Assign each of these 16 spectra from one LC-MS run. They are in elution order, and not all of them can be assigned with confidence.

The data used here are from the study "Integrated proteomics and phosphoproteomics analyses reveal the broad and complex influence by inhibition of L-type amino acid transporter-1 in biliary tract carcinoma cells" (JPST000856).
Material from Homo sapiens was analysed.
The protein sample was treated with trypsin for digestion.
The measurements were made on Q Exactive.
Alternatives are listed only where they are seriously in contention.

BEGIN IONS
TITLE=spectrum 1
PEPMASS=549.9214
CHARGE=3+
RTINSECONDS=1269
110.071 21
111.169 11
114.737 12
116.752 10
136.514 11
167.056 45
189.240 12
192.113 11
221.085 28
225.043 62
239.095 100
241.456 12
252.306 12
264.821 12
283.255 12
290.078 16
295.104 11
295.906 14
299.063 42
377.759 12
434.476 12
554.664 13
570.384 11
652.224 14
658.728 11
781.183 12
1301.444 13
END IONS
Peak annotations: no ion series assigned
Candidate sequences: none found

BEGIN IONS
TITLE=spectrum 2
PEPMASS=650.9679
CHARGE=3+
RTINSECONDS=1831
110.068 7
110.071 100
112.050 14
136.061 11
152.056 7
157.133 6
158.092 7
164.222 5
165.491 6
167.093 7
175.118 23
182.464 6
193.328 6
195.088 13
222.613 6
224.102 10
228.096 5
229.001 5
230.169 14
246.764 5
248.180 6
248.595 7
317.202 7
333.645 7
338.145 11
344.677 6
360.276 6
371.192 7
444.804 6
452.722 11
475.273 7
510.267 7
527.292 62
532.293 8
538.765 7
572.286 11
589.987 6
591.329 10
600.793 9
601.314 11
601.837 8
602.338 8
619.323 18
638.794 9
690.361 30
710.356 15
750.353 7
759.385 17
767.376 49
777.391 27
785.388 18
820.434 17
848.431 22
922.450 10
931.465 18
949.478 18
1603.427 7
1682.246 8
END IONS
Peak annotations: no ion series assigned
Candidate sequences: none found

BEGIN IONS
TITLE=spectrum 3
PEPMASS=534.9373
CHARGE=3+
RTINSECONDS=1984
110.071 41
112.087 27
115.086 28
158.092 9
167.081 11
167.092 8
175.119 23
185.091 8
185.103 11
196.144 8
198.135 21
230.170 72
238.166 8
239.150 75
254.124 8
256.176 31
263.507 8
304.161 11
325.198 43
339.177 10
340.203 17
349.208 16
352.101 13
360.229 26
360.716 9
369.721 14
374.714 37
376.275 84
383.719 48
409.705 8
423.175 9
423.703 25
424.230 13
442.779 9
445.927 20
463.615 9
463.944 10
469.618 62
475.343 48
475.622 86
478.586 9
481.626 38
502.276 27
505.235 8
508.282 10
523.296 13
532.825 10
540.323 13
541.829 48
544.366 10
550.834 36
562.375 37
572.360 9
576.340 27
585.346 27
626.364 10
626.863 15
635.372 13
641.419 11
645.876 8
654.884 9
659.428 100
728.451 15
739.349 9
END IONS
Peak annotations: no ion series assigned
Candidate sequences: unidentified

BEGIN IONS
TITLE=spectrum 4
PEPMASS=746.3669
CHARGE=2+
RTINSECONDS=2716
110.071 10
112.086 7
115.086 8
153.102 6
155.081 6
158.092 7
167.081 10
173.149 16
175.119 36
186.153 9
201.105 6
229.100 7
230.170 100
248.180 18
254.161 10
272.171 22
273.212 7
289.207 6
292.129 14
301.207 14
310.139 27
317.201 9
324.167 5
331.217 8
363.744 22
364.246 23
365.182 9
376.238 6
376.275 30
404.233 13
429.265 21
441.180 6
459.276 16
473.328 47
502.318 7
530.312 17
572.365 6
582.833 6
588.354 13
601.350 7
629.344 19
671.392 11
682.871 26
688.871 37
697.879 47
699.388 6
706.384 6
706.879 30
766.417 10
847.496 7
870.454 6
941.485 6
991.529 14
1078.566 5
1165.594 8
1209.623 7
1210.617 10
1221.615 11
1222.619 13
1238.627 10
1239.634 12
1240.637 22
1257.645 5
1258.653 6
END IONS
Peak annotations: 376.275 [y(1)] | 473.328 [y(2)] | 301.207 [b(1)] | 429.265 [b(2)] | 671.392 [b(4)] | 273.212 [a(1)] | 230.170 [intact tag]
Candidate sequences:
- (+229.16)-AQLES(+79.97)T(+79.97)PK(+229.16) 75%
- anything else 25%

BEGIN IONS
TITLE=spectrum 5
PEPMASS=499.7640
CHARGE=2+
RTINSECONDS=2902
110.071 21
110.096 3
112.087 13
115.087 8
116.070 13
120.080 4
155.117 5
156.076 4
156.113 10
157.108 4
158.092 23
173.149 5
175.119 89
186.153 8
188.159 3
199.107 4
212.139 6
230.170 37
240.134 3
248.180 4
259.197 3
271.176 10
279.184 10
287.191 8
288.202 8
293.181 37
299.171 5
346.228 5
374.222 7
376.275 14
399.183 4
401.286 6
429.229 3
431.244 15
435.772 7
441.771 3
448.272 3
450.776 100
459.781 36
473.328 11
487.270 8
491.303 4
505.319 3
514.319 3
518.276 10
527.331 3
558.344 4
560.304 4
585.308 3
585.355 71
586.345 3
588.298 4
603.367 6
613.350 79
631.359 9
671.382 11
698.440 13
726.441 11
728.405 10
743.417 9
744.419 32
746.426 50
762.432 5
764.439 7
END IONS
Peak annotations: 175.119 [y(1)] | 288.202 [y(2)] | 401.286 [y(3)] | 287.191 [b(1)] | 374.222 [b(2)] | 431.244 [b(3)] | 157.108 [y(1)-18] | 158.092 [y(1)-17] | 271.176 [y(2)-17] | 527.331 [y(5)-98] | 613.350 [b(5)-98] | 259.197 [a(1)] | 346.228 [a(2)] | 450.776 [precursor-98^2] | 112.087 [imm(R-17)] | 230.170 [intact tag]
Candidate sequences:
- (+229.16)-GSGS(+79.97)LLR 80%
- anything else 20%

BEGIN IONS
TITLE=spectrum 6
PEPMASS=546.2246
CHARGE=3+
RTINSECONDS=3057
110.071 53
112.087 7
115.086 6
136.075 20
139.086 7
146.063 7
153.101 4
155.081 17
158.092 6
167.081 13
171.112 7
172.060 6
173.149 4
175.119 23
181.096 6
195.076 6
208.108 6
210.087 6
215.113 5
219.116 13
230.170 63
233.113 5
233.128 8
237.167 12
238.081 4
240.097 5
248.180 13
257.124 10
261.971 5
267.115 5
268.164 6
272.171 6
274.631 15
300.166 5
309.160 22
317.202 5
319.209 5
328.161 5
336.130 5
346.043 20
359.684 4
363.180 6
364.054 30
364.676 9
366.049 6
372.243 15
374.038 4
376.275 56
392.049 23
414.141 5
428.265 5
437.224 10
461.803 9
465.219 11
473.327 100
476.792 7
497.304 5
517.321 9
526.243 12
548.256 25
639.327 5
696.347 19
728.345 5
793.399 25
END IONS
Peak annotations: no ion series assigned
Candidate sequences: no reliable match

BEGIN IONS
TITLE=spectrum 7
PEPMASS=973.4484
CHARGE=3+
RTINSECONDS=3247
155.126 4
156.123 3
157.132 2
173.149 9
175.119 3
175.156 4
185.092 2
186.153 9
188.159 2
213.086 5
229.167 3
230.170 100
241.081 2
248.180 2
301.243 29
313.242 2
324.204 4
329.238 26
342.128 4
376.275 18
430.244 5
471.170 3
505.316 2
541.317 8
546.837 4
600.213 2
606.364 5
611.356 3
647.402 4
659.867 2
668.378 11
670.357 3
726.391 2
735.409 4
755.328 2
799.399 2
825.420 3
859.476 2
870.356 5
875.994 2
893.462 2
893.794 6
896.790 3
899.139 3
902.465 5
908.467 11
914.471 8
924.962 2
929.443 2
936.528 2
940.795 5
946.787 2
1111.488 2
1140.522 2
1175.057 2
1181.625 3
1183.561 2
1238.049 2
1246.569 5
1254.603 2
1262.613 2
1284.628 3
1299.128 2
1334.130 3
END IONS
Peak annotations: no ion series assigned
Candidate sequences: unidentified

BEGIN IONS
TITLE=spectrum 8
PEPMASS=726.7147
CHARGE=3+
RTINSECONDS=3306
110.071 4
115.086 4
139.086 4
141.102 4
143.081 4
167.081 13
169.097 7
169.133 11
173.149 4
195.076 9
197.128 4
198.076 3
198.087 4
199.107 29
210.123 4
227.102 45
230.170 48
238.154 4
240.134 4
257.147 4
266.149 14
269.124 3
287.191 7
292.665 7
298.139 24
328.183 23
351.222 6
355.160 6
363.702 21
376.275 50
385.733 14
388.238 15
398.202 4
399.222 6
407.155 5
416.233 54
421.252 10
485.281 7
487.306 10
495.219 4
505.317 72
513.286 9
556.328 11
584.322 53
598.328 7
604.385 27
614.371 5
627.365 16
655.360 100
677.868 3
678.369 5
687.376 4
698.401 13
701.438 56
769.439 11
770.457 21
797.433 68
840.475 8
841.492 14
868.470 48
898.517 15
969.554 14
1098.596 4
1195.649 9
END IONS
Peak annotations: no ion series assigned
Candidate sequences: not identified

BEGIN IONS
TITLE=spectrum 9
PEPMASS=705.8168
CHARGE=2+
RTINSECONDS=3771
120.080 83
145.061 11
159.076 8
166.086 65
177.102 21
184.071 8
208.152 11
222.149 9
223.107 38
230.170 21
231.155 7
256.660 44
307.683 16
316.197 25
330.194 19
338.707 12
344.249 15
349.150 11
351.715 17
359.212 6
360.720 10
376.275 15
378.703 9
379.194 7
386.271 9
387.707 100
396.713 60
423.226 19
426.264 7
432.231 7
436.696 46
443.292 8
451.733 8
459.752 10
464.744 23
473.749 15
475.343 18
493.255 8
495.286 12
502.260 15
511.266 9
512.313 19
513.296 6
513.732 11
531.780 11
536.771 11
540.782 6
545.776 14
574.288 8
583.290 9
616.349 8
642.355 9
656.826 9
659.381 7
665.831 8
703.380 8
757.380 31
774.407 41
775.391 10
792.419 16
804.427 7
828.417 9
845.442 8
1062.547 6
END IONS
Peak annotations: no ion series assigned
Candidate sequences: unknown

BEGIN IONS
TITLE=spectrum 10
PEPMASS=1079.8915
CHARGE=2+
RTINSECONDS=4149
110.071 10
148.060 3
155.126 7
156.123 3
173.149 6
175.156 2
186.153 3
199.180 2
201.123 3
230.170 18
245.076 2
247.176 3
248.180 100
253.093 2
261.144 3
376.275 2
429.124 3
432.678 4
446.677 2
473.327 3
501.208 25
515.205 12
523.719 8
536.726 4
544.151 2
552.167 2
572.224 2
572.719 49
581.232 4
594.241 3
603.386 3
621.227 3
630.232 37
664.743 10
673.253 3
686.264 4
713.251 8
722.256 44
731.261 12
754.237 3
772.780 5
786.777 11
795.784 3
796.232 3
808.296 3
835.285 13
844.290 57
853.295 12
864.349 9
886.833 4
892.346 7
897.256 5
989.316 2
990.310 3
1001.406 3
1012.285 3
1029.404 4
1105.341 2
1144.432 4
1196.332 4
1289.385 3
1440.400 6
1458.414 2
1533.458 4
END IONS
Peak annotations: no ion series assigned
Candidate sequences: unknown

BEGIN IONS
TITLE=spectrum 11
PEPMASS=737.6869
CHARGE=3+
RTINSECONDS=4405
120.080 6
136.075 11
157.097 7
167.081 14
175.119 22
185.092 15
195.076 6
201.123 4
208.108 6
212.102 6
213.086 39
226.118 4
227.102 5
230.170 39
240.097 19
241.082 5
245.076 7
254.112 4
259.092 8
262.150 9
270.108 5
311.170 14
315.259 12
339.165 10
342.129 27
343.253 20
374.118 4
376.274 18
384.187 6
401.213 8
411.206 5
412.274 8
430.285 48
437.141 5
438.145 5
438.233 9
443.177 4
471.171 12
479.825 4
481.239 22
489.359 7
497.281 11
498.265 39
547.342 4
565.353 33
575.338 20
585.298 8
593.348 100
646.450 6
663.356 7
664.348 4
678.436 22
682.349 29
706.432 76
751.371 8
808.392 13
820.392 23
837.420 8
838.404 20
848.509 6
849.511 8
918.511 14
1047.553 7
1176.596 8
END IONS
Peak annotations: no ion series assigned
Candidate sequences: not identified

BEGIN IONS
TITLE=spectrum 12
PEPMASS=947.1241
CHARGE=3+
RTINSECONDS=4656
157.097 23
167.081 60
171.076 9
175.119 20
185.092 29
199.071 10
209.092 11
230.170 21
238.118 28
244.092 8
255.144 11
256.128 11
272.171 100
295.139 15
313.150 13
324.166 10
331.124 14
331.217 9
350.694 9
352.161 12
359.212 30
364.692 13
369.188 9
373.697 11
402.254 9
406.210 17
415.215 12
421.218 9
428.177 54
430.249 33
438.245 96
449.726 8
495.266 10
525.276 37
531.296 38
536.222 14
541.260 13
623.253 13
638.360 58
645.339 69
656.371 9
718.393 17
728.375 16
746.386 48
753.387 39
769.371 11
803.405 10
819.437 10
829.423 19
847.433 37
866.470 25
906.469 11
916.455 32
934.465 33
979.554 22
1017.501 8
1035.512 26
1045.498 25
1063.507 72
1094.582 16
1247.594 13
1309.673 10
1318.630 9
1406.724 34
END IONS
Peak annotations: no ion series assigned
Candidate sequences: no confident match

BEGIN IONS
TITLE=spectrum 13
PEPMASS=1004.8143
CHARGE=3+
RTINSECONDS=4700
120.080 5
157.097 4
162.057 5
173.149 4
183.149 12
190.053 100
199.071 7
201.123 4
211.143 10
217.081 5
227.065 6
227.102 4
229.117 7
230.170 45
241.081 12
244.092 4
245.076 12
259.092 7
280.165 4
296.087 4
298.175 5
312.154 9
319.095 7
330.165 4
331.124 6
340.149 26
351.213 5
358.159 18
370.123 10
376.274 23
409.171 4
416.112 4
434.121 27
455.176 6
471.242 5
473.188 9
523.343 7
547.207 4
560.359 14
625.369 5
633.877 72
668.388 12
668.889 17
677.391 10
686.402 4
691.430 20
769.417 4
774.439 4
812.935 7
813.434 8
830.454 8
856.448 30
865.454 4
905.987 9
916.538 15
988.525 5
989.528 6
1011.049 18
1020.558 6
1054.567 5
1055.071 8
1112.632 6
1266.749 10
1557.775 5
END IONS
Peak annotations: no ion series assigned
Candidate sequences: no reliable match

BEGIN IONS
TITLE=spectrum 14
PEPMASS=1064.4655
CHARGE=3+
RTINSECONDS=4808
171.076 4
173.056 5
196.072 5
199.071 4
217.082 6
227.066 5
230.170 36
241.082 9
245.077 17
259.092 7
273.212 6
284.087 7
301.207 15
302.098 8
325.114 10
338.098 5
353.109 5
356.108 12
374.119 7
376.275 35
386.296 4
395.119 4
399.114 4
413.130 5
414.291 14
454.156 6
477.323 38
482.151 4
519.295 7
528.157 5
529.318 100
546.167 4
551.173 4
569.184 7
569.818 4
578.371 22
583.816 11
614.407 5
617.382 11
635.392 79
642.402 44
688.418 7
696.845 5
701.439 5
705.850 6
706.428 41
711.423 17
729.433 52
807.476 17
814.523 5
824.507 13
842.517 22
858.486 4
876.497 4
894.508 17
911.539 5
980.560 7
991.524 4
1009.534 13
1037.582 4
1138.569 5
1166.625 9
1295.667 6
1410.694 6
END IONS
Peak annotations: no ion series assigned
Candidate sequences: unknown

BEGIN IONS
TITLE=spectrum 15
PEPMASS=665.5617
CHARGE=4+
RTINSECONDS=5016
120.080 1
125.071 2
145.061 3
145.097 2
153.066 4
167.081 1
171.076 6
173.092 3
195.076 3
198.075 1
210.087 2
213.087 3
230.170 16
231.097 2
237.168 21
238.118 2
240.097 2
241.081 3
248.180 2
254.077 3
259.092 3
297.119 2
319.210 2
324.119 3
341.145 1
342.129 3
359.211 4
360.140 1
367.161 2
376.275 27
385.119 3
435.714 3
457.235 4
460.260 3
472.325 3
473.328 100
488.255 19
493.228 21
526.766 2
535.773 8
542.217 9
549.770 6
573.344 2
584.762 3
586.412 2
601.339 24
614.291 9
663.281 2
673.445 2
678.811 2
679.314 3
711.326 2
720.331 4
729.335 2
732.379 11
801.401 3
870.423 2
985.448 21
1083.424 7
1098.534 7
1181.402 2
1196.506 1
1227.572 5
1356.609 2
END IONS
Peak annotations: no ion series assigned
Candidate sequences: not identified

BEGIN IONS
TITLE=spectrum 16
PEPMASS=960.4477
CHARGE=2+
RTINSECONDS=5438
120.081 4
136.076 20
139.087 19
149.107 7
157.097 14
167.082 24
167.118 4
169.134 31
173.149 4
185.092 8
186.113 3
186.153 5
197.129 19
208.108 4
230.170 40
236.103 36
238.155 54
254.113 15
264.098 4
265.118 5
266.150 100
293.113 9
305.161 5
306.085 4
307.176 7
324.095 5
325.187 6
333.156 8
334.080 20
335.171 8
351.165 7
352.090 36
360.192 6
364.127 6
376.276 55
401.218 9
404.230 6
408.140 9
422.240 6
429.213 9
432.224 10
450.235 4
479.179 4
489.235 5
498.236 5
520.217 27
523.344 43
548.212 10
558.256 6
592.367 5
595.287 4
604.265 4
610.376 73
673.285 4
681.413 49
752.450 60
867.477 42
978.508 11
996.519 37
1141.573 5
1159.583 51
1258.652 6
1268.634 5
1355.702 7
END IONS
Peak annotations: no ion series assigned
Candidate sequences: not identified